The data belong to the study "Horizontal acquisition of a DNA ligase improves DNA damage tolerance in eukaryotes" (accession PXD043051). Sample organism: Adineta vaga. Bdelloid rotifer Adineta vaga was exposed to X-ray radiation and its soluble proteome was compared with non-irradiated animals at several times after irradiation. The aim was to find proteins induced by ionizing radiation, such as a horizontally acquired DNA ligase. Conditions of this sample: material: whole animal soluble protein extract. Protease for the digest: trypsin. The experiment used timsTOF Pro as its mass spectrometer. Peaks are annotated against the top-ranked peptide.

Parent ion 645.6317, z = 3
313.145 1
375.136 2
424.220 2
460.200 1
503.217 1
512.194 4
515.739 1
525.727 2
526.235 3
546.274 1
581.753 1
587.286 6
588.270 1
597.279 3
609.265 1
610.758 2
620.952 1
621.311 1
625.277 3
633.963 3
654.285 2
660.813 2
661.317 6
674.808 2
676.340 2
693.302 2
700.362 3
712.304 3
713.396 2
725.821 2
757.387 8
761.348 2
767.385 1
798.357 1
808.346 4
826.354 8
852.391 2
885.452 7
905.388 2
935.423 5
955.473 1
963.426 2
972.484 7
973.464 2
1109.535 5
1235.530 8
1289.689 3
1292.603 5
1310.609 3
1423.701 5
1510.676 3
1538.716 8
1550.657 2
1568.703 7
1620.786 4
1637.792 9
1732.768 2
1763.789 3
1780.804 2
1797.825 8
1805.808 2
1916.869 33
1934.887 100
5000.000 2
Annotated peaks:
ion	m/z
precursor	1934.89
y15	1637.79
y7	757.39
y14	1538.72
b7	826.35
y16	1797.83
b11	1235.53
y9	972.48
b14	1568.70
y8	885.45
y5	587.29
y10	1109.54
y13	1423.70
a8	935.42
y12-18	1292.60
y15-17	1620.79
b7-18	808.35
b4	512.19
a5	597.28
y6	700.36
b5	625.28
y12	1310.61
b6	712.30
b12^2	674.81
b8	963.43
y4	424.22
b9^2	525.73
y16-17	1780.80
internal C(cam)VD	375.14
y14-17^2	761.35
y10-18^2	546.27
a7	798.36
b5^2	313.15
b11-18^2	609.27
Best hit: HC(cam)VDLSNHSQGLYGYGK, 0.99
Modified residues: carbamidomethylation on C2 | Calculated mass: 1933.8741 Da | Intensity explained: 72% | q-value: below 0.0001 | Order not fixed by the main ion series: Y15-K17